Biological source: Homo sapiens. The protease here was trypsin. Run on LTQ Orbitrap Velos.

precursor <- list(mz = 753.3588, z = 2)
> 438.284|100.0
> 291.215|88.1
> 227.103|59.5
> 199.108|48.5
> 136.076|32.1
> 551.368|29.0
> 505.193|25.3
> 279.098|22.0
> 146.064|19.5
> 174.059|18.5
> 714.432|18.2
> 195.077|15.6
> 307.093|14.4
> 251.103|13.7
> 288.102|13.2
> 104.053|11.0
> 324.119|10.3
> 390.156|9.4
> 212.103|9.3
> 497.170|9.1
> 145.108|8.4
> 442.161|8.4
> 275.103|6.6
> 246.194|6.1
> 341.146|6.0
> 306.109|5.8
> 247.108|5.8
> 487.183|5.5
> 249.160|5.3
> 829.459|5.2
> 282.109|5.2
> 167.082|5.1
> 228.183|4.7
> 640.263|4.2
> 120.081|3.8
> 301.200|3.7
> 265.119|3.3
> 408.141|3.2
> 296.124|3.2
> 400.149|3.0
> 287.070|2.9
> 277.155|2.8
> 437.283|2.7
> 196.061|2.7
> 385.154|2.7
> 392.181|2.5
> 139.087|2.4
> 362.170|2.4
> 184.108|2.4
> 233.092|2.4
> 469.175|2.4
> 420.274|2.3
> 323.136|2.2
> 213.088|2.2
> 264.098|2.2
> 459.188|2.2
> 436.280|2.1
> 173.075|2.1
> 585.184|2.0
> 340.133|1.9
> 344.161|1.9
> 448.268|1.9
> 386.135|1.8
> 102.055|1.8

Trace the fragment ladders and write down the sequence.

Charge 2+ and m/z 753.3588 put the neutral mass of the precursor at 1504.703 Da.

In the y series, reading runs from the C-terminus and begins at water plus a proton (19.018):
y1 291.215: +272.197 = K(+144.10)
y2 438.284: +147.069 = F
y3 551.368: +113.084 = L/I
y4 714.432: +163.064 = Y
y5 829.459: +115.027 = D
MH+ minus the last y ion: 676.25 = an unresolved gap

Reading the b ions from the N-terminus, with a proton (1.007) as the start:
b1 174.059: +173.052 = M with the terminal +42.01
b2 288.102: +114.043 = N
b3 385.154: +97.052 = P

From b 385.154, y 829.459 and the neutral mass: 292.10 = a gap that fits E + Y (order open)

These steps get as far as (ac)-MNP<292.10>DYLFK(itraq4), leaving the gaps open. Any L could be I.

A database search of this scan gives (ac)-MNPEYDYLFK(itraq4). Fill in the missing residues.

The gap of 292.10 is EY, calculated 292.106.
Total: 1504.703 Da calculated, 1504.703 Da from the precursor.

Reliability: 99%
Interpreted peaks: {"immonium E": 102.055, "immonium M": 104.053, "immonium F": 120.081, "immonium Y": 136.076, "tag ion": 145.108, "a1": 146.064, "b1": 174.059, "NP-CO internal": 184.108, "PE-CO internal": 199.108, "NP internal": 212.103, "PE internal": 227.103, "YL-CO internal": 249.160, "YD-CO internal": 251.103, "YL internal": 277.155, "YD internal": 279.098, "b2": 288.102, "y1": 291.215, "NPE-H2O internal": 323.136, "NPE internal": 341.146, "b3": 385.154, "DYL internal": 392.181, "EYD internal": 408.141, "y2-H2O": 420.274, "y2": 438.284, "YDY internal": 442.161, "b4-NH3": 497.170, "PEYD internal": 505.193, "y3": 551.368, "y4": 714.432, "y5": 829.459}